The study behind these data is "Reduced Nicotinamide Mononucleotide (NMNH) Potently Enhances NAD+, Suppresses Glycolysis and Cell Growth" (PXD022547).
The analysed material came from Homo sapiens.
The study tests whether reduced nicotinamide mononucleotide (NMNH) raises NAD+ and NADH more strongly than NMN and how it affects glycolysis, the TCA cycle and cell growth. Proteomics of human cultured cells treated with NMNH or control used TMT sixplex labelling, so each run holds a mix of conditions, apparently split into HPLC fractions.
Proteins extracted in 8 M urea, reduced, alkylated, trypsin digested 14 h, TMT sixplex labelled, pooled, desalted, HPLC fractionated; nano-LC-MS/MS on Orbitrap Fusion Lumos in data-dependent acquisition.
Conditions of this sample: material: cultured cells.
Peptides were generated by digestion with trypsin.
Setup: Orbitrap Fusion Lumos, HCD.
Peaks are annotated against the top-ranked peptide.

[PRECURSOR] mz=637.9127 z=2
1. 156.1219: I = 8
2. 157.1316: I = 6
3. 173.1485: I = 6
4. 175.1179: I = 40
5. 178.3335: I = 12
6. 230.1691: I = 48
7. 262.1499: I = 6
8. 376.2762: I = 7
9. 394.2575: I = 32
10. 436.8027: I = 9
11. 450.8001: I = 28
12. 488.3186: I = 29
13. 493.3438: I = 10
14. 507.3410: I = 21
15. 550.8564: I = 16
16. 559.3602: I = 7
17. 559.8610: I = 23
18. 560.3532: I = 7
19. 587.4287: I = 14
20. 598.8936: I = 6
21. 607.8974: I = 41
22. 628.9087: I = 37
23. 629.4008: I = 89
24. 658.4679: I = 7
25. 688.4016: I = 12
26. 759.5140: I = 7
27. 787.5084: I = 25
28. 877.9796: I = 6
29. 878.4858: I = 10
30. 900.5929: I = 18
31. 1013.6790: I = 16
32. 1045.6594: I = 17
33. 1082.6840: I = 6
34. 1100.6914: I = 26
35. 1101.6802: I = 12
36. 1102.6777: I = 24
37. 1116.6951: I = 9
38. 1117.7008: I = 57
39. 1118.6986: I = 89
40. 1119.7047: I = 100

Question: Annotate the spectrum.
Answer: {"y1": 175.1179, "cleaved tag": 230.1691, "y2": 262.1499, "b4++": 450.8001, "y4": 488.3186, "b5++": 507.3410, "b6++": 550.8564, "b1": 587.4287, "p-H2O++": 628.9087, "p-NH3++": 629.4008, "b2": 658.4679, "y6": 688.4016, "a3": 759.5140, "b3": 787.5084, "b4": 900.5929, "b5": 1013.6790, "b6-H2O": 1082.6840}

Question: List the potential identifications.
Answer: (+229.16)-K(+229.16)AELLSR, 99%

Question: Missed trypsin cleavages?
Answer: The chain stayed uncut after K1, which makes 1.